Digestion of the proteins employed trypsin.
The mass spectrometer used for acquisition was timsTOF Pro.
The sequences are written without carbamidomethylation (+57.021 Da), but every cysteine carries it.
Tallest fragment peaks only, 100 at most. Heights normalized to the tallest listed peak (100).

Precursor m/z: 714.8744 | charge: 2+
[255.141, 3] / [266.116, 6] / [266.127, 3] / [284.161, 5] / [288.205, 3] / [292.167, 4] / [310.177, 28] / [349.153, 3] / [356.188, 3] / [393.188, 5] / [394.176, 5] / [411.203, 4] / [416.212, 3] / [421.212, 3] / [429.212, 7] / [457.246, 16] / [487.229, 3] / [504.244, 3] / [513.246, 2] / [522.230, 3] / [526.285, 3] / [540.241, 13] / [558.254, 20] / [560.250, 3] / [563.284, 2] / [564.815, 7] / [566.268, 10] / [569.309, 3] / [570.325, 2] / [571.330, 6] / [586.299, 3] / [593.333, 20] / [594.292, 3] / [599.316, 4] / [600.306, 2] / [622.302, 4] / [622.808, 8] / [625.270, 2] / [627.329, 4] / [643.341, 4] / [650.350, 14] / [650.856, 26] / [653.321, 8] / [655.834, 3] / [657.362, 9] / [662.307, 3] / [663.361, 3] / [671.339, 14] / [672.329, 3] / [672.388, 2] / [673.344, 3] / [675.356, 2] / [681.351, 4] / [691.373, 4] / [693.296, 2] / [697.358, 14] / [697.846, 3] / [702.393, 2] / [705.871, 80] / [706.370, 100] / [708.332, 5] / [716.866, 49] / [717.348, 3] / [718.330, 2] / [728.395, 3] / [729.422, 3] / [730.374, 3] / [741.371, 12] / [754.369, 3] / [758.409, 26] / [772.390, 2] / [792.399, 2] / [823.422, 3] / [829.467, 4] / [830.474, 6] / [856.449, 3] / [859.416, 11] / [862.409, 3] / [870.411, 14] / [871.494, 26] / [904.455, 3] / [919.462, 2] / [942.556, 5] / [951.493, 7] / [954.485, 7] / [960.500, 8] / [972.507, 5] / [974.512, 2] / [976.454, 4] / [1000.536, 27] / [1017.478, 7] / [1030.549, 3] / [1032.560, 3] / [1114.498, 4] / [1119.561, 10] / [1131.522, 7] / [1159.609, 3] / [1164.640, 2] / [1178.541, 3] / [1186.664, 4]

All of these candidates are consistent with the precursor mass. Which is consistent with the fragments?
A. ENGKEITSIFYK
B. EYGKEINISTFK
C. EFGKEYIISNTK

A, i.e. ENGKEITSIFYK. Tally of matched b and y ions: 17 for A, 1 for B and 1 for C.

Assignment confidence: near certain, 99%
Peak labels:
- 310.177: y2
- 457.246: y3
- 570.325: y4
- 657.362: y5
- 758.409: y6
- 871.494: y7
- 1000.536: y8
- 564.815: y9++
- 593.333: y10++
- 650.350: y11++
- 429.212: b4
- 558.254: b5
- 671.339: b6
- 772.390: b7
- 859.416: b8
- 972.507: b9
- 1119.561: b10
- 292.167: y2-H2O
- 411.203: b4-H2O
- 540.241: b5-H2O
- 653.321: b6-H2O
- 754.369: b7-H2O
- 421.212: b8-H2O++
- 954.485: b9-H2O
- 643.341: a6
- 705.871: parent-H2O++
- 706.370: parent-NH3++